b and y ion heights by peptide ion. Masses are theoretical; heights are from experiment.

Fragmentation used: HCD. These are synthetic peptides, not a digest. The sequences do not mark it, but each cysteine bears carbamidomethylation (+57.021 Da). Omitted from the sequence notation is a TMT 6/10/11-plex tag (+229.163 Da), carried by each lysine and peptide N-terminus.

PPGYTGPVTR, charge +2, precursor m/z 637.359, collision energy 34
175.12	100	y1
276.17	10	y2
327.22	16	b1
424.28	2	b2
472.29	7	y4
474.25	3	y9++
481.30	9	b3
529.31	13	y5
630.36	19	y6
644.36	28	b4
745.41	21	b5
793.42	4	y7
802.43	59	b6
850.44	11	y8
947.49	86	y9
998.55	28	b8
1099.60	26	b9

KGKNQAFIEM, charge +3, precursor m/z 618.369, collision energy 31
150.06	26	y1
279.10	13	y2
294.22	6	b1++
392.18	6	y3
501.36	6	b3++
558.38	6	b4++
587.43	3	b1
622.41	23	b5++
657.93	48	b6++
731.46	100	b7++
788.00	52	b8++
852.52	32	b9++

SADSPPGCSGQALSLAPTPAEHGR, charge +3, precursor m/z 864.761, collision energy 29
175.12	1	y1
232.14	1	y2
333.67	4	y6++
369.20	4	y3
388.24	1	b2
432.72	4	y8++
468.24	2	y9++
498.24	1	y4
503.27	10	b3
569.28	1	y5
590.30	23	b4
666.33	10	y6
687.35	4	b5
767.38	2	y7
841.43	7	b7
864.43	100	y8
935.47	22	y9
1001.46	12	b8
1048.55	10	y10
1088.49	4	b9
1135.59	19	y11
1145.51	5	b10
1248.67	8	y12
1273.57	5	b11
1319.71	5	y13
1344.61	5	b12
1457.69	2	b13
1544.72	1	b14
1728.84	1	b16